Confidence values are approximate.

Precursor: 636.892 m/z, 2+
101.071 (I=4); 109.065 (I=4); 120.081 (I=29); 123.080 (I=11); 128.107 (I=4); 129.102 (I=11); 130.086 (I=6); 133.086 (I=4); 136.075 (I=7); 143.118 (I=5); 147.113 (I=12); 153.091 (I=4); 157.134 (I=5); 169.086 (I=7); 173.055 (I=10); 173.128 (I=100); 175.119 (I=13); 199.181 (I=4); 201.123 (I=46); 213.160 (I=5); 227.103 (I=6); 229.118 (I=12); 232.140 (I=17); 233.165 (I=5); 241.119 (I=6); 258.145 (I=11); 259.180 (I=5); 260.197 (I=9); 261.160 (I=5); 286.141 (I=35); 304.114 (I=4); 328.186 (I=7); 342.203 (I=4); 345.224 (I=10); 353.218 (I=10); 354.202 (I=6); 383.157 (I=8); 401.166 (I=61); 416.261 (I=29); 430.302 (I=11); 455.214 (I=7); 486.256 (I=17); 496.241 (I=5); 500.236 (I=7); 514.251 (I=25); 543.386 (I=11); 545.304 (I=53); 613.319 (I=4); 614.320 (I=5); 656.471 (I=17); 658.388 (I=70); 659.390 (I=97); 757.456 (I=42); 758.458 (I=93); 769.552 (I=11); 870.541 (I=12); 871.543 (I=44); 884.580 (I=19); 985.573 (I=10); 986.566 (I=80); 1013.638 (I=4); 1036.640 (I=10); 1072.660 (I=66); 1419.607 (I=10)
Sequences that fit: {"SLSTDILLGLLK": "near certain"}
Modifications: none | Chemical formula: C58H105N13O18 | Monoisotopic mass: 1271.7701 Da | Explained intensity: 26% | Backbone bonds with an ion: 8 of 11 | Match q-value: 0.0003 | Observed mass: 1271.769 Da | Order not shown by the fragments: S1-L2, S3-T4, G9-L10
Explained peaks: 173.128 -> a2; 1072.660 -> y10; 201.123 -> b2; 884.580 -> y8; 656.471 -> y6; 147.113 -> y1; 129.102 -> y1-H2O; 543.386 -> y5; 769.552 -> y7; 430.302 -> y4; 260.197 -> y2; 130.086 -> y1-NH3; 342.203 -> internal-DIL; 304.114 -> internal-STD

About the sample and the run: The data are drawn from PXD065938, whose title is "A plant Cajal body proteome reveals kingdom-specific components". The sample is from Nicotiana benthamiana. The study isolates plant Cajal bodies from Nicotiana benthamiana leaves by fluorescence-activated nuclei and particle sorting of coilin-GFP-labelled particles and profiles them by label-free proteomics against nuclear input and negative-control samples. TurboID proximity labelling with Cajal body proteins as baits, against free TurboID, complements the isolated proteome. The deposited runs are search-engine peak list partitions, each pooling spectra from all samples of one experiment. The sample: material: leaf nuclear fractions and isolated Cajal bodies; extract: fluorescence-activated sorted nuclei and particles, crosslink reversed; method: label-free, Orbitrap Exploris 480, top20 HCD; pooled peak list. Digestion of the proteins employed trypsin. Peaks come from MaxQuant's processed lists, in which most multiply charged fragments are given as 1+.